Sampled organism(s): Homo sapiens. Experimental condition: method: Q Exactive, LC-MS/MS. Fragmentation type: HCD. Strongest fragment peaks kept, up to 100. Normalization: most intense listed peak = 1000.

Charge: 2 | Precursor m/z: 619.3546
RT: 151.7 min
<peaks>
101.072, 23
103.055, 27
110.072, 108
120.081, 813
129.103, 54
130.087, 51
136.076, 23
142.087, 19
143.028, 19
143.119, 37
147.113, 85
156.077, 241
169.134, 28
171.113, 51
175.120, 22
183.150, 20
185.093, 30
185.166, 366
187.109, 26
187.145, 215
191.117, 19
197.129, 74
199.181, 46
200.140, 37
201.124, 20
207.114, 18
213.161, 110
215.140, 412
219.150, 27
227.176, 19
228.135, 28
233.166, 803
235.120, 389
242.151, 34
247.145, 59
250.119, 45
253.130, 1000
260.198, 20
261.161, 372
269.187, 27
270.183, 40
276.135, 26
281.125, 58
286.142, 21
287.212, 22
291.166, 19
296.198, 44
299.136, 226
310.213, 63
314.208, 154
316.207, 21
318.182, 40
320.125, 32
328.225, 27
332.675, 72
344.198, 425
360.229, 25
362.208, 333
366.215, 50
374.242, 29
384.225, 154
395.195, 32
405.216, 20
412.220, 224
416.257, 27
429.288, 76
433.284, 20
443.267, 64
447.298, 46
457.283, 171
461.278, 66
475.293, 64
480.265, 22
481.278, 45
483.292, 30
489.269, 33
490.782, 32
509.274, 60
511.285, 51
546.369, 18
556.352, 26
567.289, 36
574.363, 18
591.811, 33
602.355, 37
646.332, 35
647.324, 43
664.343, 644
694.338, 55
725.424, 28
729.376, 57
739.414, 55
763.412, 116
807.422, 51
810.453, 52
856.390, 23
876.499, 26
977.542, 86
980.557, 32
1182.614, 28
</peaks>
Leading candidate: FITLVPSNLPH 0.99
Modified residues: none | Chemical formula: C59H92N14O15 | Bonds covered: 8 of 10 | Organism: Homo sapiens
Ions assigned: y1 (156.077) | y2 (253.130) | y3 (366.215) | y5 (567.289) | y6 (664.343) | y6(2+) (332.675) | y7 (763.412) | y8 (876.499) | y9 (977.542) | b2 (261.161) | b3 (362.208) | b4 (475.293) | b5 (574.363) | y2-H2O (235.120) | y6-H2O (646.332) | b3-H2O (344.198) | b4-H2O (457.283) | b5-H2O (556.352) | a2 (233.166) | a4 (447.298) | a5 (546.369) | int. VP-CO (169.134) | int. PS (185.093) | int. LV-CO (185.166) | int. IT-CO (187.145) | int. VP (197.129) | int. NL-CO (200.140) | int. LV (213.161) | int. IT (215.140) | int. NL (228.135) | int. PSN-H2O (281.125) | int. TLV-H2O (296.198) | int. PSN (299.136) | int. LVP (310.213) | int. TLV (314.208) | int. ITL (328.225) | int. PSNL (412.220) | int. PSNLP (509.274) | imm. H (110.072) | imm. F (120.081)